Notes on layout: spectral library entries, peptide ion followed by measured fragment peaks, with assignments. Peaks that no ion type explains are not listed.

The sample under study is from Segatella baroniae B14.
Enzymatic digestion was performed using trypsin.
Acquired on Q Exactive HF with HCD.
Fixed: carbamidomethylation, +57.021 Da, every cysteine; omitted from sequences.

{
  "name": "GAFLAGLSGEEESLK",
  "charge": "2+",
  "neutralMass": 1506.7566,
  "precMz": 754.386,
  "peaks": {"1048.514": [100, "y10+"],"120.081": [92, "Imm-F"],"1119.552": [79, "y11+"],"276.134": [69, "b3+"],"878.410": [68, "y8+"],"791.377": [33, "y7+"],"991.493": [18, "y9+"],"389.218": [17, "b4+"],"347.228": [15, "y3+"],"432.260": [14, "a5+"],"361.223": [13, "a4+"],"476.271": [13, "y4+"],"233.165": [12, "internal FL-CO"],"1232.635": [12, "y12+"],"605.313": [11, "y5+"],"242.150": [11, "internal LAG"],"261.159": [9, "internal FL"],"147.113": [8, "y1+"],"185.128": [8, "internal LA"],"517.278": [8, "b6+"],"460.255": [8, "b5+"],"157.133": [7, "internal LA-CO"],"129.102": [7, "y1-H2O+"],"489.281": [7, "a6+"],"1030.507": [6, "y10-H2O+"],"1101.543": [6, "y11-H2O+"],"612.352": [5, "b7-H2O+"],"201.123": [5, "internal LS"],"130.086": [4, "y1-NH3+"],"217.081": [4, "internal ES"]}
}
Probability correct: 99%

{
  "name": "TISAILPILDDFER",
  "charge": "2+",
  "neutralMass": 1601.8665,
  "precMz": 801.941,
  "peaks": {"1004.505": [100, "y8+"],"1117.589": [35, "y9+"],"355.197": [23, "b4-H2O+"],"187.144": [22, "a2+"],"1388.741": [19, "y12+"],"468.281": [13, "b5-H2O+"],"373.208": [11, "b4+"],"215.139": [11, "b2+"],"1230.673": [11, "y10+"],"566.257": [8, "y4+"],"272.160": [8, "internal ISA"],"486.293": [8, "b5+"],"451.229": [7, "y3+"],"284.162": [5, "b3-H2O+"],"794.369": [5, "y6+"],"502.756": [4, "y8++"],"1301.713": [4, "y11+"],"458.297": [4, "a5+"],"302.170": [4, "b3+"],"175.119": [3, "y1+"],"907.448": [3, "y7+"],"581.366": [3, "b6-H2O+"],"681.283": [3, "y5+"],"211.144": [3, "internal LP"],"183.149": [3, "internal LP-CO"],"385.245": [3, "internal ISAI"],"254.150": [2, "internal ISA-H2O"],"987.479": [2, "y8-NH3+"],"159.077": [1, "internal SA"],"1099.578": [1, "y9-H2O+"],"559.296": [1, "y9++"],"197.128": [1, "b2-H2O+"],"439.254": [1, "internal PILD"],"120.081": [1, "Imm-F"]}
}
Probability correct: 99%